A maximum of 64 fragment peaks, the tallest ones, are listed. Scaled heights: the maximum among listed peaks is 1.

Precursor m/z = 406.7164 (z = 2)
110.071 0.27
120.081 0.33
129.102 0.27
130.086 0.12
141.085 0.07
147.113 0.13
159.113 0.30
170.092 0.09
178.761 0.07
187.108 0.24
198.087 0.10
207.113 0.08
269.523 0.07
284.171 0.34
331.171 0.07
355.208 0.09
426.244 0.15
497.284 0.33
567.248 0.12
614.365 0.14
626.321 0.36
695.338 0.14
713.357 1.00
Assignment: VSEAAAHK (firm)
Mods: none; Formula: C34H57N11O12; Theoretical neutral mass: 811.4188 Da; Explained intensity: 77%; Bonds covered: 7 of 7; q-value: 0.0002; Termini: one end was not made by the enzyme
Ions assigned: {"110.071": "imm. H", "129.102": "y(1)-H2O", "130.086": "y(1)-NH3", "147.113": "y(1)", "159.113": "a(2)", "187.108": "b(2)", "284.171": "y(2)", "355.208": "y(3)", "426.244": "y(4)", "497.284": "y(5)", "626.321": "y(6)", "695.338": "y(7)-H2O", "713.357": "y(7)"}

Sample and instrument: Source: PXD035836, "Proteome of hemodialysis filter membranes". In terms of species, the sample is from Homo sapiens. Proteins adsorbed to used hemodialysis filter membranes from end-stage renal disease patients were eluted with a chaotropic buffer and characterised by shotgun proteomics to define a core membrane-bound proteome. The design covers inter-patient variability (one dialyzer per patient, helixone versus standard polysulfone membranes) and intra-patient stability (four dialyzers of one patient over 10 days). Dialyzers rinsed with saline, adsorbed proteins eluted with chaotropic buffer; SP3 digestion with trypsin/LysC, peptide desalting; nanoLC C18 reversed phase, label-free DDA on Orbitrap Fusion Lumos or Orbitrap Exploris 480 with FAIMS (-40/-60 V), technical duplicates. Sample details: material: hemodialysis membrane eluate; clinical group: end stage renal disease; treatment: hemodialysis; extract: chaotropic buffer elution; time: day 9; method: Orbitrap Exploris 480 with FAIMS. enzyme=trypsin. The spectra were recorded with HCD fragmentation.